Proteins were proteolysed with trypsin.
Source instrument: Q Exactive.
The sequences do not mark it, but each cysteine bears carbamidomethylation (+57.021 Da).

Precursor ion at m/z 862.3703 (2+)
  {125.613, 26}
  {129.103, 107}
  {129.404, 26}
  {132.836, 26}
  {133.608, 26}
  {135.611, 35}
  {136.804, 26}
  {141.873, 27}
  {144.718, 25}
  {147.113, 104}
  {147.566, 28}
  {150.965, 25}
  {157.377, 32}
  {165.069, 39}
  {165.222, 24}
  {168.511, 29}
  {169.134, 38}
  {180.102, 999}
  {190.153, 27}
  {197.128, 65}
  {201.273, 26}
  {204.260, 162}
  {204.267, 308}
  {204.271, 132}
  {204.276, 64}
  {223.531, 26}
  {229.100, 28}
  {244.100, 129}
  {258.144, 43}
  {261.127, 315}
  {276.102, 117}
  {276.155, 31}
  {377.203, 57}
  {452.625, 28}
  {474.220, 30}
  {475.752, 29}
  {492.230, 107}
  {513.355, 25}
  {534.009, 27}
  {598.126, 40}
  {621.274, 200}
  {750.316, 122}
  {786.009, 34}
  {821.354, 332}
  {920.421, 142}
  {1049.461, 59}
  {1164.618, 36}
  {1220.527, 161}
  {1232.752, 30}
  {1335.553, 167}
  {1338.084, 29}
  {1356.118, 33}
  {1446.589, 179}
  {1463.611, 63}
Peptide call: IM(ox)QDGNEVAEEDTEK - confident
Mods: oxidation on M2
Monoisotopic mass: 1722.7254 Da
Precursor error: +0.4 ppm
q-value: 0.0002
Observed mass: 1722.726 Da
Residues whose order the peaks leave open: I1-M2, G5-N6
Fragment assignments:
  {125.613, 26} (?)
  {129.103, 107} (y1-H2O)
  {129.404, 26} (?)
  {132.836, 26} (?)
  {133.608, 26} (?)
  {135.611, 35} (?)
  {136.804, 26} (?)
  {141.873, 27} (?)
  {144.718, 25} (?)
  {147.113, 104} (y1)
  {147.566, 28} (?)
  {150.965, 25} (?)
  {157.377, 32} (?)
  {165.069, 39} (?)
  {165.222, 24} (?)
  {168.511, 29} (?)
  {169.134, 38} (?)
  {180.102, 999} (?)
  {190.153, 27} (?)
  {197.128, 65} (b2-CH4SO)
  {201.273, 26} (?)
  {204.260, 162} (?)
  {204.267, 308} (?)
  {204.271, 132} (?)
  {204.276, 64} (?)
  {223.531, 26} (?)
  {229.100, 28} (?)
  {244.100, 129} (?)
  {258.144, 43} (y2-H2O)
  {261.127, 315} (b2)
  {276.102, 117} (internal-M(ox)Q)
  {276.155, 31} (y2)
  {377.203, 57} (y3)
  {452.625, 28} (?)
  {474.220, 30} (y4-H2O)
  {475.752, 29} (?)
  {492.230, 107} (y4)
  {513.355, 25} (?)
  {534.009, 27} (?)
  {598.126, 40} (?)
  {621.274, 200} (y5)
  {750.316, 122} (y6)
  {786.009, 34} (?)
  {821.354, 332} (y7)
  {920.421, 142} (y8)
  {1049.461, 59} (y9)
  {1164.618, 36} (?)
  {1220.527, 161} (y11)
  {1232.752, 30} (?)
  {1335.553, 167} (y12)
  {1338.084, 29} (?)
  {1356.118, 33} (?)
  {1446.589, 179} (y13-NH3)
  {1463.611, 63} (y13)